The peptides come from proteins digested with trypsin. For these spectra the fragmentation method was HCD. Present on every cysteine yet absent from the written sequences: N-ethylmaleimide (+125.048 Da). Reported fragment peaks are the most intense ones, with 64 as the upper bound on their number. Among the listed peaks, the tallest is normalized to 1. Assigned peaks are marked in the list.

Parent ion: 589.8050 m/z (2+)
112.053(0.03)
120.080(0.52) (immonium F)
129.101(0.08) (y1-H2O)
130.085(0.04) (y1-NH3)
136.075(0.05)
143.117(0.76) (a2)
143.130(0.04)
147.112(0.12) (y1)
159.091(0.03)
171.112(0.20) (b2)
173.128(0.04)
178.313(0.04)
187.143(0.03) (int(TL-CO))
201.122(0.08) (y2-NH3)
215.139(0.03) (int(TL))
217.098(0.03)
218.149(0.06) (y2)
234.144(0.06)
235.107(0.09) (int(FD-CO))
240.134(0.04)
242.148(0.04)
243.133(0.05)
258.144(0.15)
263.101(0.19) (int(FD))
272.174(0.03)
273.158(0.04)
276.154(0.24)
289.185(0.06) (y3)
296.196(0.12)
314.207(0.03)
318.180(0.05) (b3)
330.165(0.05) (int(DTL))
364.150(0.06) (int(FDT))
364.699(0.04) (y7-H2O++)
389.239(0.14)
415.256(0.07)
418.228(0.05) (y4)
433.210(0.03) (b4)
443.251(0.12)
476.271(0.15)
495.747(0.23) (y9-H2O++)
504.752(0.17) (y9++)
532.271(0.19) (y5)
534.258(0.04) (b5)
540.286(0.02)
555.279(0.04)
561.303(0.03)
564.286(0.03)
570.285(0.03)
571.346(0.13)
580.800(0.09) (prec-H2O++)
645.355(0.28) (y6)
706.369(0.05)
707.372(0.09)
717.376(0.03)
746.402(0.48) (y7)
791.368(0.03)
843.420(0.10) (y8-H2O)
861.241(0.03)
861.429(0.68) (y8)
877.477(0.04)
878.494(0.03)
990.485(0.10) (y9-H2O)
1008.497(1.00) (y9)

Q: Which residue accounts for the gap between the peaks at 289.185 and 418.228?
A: The residue mass of glutamate (E) is 129.043, which matches the gap of 129.043.

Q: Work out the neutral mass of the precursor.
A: 1177.595 Da, found by subtracting 1.00728 from the m/z and multiplying the difference by 2.

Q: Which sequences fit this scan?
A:
#1 GIFDTLNEAAK: secure

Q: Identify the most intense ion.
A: m/z 1008.497 is assigned as y9, that is, the last 9 residues (FDTLNEAAK), charge 1+.

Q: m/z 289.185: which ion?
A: The peak at m/z 289.185 is y3: the last 3 residues (AAK), charge 1+.

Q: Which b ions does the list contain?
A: b2, b3, b4 and b5.

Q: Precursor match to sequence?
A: The error is -2.1 ppm, given a calculated m/z of 589.8062.